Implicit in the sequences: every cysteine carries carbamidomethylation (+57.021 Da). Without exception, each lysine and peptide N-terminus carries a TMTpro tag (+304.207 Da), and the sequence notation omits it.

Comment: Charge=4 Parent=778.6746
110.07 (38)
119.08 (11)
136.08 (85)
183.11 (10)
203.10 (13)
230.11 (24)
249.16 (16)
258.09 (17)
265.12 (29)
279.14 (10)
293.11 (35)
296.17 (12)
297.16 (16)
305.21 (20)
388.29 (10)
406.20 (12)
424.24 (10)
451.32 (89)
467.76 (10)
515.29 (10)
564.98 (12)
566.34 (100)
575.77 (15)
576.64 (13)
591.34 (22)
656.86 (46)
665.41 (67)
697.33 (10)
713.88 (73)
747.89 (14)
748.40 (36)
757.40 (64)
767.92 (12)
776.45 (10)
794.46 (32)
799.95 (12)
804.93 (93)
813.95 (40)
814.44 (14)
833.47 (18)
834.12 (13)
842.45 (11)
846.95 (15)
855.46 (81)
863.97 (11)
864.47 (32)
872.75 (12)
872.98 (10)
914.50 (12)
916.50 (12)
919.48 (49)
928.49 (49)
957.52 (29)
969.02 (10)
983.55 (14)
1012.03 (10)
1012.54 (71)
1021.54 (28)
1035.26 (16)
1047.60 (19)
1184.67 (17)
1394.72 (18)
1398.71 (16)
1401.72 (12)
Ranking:
  NTALETLHQNSITQVSIYEVDK: 99%
PTMs: only the fixed ones | Elemental formula: C124[13C]14H225N31[15N]4O45 | Monoisotopic mass: 3110.6745 Da | Mass error: -1.7 ppm | Explained intensity: 77% | From protein: Actin-related protein 2/3 complex subunit 1A (ARPC1A, Q92747) | Neutral mass: 3110.669 Da | Order not fixed by the main ion series: N1-A3, L4-E5, T6-L7, V15-S16
Ions assigned:
- imm H, 110.07
- imm Y, 136.08
- internal TQ, 230.11
- internal YE-CO, 265.12
- internal YE, 293.11
- cleaved tag, 305.21
- internal IYE, 406.20
- y1, 451.32
- y2, 566.34
- b3, 591.34
- b9++, 656.86
- y3, 665.41
- b10++, 713.88
- b11-H2O++, 748.40
- b11++, 757.40
- y4-H2O, 776.45
- y4, 794.46
- y11++, 799.95
- b12-H2O++, 804.93
- b12++, 813.95
- b5, 833.47
- b13-H2O++, 855.46
- b13++, 864.47
- b6-H2O, 916.50
- b14-H2O++, 919.48
- b14++, 928.49
- y5, 957.52
- b15-H2O++, 969.02
- b16-H2O++, 1012.54
- b16++, 1021.54
- b7, 1047.60
- b8, 1184.67

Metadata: Material from Homo sapiens was analysed. Experimental condition: run type: fraction series; material: spinal cord tissue; extract: high-pH reversed-phase peptide fraction; fraction: 86. Enzyme used for proteolysis: trypsin. Instrument: Orbitrap Astral (fragmentation by HCD).